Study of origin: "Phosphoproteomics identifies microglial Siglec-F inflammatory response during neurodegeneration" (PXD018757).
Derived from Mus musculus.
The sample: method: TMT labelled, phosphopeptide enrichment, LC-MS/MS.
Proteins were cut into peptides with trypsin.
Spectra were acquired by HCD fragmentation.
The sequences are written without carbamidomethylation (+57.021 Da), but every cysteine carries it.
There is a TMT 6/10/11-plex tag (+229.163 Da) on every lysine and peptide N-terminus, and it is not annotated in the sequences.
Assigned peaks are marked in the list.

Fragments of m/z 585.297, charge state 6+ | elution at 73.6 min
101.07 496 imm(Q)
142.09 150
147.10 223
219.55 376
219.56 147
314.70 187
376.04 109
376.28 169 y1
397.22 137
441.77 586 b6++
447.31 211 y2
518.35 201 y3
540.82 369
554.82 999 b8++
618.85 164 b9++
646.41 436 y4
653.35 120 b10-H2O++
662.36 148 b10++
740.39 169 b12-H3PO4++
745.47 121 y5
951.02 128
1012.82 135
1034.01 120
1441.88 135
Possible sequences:
1. ARPSQLPEQSS[+79.9663]SAQQN[+0.9840]GSVSDISPVQAAK | fair